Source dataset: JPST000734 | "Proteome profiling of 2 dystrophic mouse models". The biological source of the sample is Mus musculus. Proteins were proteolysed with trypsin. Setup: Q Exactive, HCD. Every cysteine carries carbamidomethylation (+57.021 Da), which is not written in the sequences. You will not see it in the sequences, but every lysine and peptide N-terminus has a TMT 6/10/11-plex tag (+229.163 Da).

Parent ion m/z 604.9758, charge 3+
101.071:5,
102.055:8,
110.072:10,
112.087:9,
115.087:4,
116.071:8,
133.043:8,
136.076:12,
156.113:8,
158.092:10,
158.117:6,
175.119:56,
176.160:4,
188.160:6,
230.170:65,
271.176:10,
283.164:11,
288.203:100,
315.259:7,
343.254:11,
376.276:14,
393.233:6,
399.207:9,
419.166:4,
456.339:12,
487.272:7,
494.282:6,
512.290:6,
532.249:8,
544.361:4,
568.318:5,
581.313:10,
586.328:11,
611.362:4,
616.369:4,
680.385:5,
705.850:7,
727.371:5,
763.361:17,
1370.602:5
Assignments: 175.119 (y1+ +R), 288.203 (y2+ +I), 393.233 (b1+ +Y), 494.282 (b2+ +T), 581.313 (b3+ +S), 680.385 (b4+ +V), 705.850 (b10++), 763.361 (b11++ +D), 158.092 (y1-NH3+), 271.176 (y2-NH3+), 102.055 (imm E), 112.087 (imm R-NH3), 133.043 (imm C(cam)), 136.076 (imm Y), 230.170 (whole tag)
Peptide: YTSVCVGREEDIR (99%)
PTMs: only the fixed ones
Molecular formula: C73[13C]4H126N21[15N]O26S
Share of listed intensity explained: 65%
Source protein: Rieske domain-containing protein (Rfesd, Q8K2P6)
Neutral mass: 1811.906 Da